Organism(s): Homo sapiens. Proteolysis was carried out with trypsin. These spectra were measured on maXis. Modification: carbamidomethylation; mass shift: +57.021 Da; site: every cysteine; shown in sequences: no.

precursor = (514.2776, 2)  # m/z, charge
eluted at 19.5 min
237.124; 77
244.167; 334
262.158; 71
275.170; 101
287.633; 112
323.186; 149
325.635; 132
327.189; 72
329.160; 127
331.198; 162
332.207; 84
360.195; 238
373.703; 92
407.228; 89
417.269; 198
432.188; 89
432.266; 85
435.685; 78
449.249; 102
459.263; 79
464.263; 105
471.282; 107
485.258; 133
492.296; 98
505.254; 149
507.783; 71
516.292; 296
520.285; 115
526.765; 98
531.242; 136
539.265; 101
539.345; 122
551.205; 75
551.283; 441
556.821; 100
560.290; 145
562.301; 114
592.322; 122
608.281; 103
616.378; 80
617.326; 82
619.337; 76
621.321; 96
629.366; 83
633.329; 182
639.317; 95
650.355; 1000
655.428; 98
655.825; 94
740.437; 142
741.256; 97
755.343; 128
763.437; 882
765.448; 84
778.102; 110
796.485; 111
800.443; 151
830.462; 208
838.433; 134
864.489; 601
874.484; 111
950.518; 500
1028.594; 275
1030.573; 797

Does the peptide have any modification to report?
No modifications to list.

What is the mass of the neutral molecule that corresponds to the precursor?
1026.541 Da, from (m/z − 1.00728) × 2.

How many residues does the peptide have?
9 residues long.

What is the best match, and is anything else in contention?
YTLVSGYPK
How sure: almost certain, 99%

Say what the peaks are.
244.167 (y2), 407.228 (y3), 551.283 (y5), 650.355 (y6), 763.437 (y7), 864.489 (y8), 621.321 (b6), 633.329 (y6-NH3), 373.703 (y7-NH3++), 360.195 (b3-H2O), 459.263 (b4-H2O), 237.124 (a2)

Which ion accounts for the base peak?
Peak m/z 650.355 -> y6: the last 6 residues (VSGYPK), charge 1+.

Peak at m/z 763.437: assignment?
m/z 763.437 is due to y7, that is, the last 7 residues (LVSGYPK), charge 1+.